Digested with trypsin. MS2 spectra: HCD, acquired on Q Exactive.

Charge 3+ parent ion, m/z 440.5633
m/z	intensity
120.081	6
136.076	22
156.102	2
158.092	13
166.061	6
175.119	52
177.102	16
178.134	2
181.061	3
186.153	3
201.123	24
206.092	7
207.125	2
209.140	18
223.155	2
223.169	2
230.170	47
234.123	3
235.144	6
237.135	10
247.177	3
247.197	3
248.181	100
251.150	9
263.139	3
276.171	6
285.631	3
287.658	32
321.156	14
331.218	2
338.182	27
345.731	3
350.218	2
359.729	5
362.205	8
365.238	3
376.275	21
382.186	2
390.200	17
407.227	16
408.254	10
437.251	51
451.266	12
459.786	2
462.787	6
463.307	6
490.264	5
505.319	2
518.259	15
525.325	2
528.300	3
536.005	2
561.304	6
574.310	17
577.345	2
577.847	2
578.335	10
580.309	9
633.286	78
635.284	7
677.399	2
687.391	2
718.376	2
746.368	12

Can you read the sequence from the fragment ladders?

The neutral mass of the precursor (m/z 440.5633, 3+) is 1318.668 Da.

Beginning at water plus a proton (19.018), read the y ions from the C-terminus:
y1 175.119: +156.101 = R
y2 338.182: +163.063 = Y
y3 437.251: +99.069 = V
y4 574.310: +137.059 = H
y5 687.391: +113.081 = L/I
Delta (MH+ - last y): 632.28 = a stretch of undetermined residues

b ladder, read from the N-terminal end, beginning with a proton (1.007):
b1 390.200: +389.193 = C(+57.02) with the terminal +229.16
b2 518.259: +128.059 = Q
b3 633.286: +115.027 = D
b4 746.368: +113.082 = L/I

Peptide: [TMT6plex]-C[Carbamidomethyl]QDLHVYR | calculated mass: 1318.665 Da. The steps do not tell L from I, so the letters chosen there are not shown by the ladders.

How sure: very strong
Labelled peaks: imm(Y) = 136.076, y1-NH3+ = 158.092, y1+ = 175.119, internal HV-CO = 209.140, internal LH-CO = 223.155, tag ion = 230.170, internal VY-CO = 235.144, internal HV = 237.135, internal LH = 251.150, internal VY = 263.139, y4++ = 287.658, y2-NH3+ = 321.156, y2+ = 338.182, internal LHV = 350.218, a1+ = 362.205, b1+ = 390.200, y3+ = 437.251, a2+ = 490.264, b2+ = 518.259, y4+ = 574.310, b3+ = 633.286, y5+ = 687.391, a4+ = 718.376, b4+ = 746.368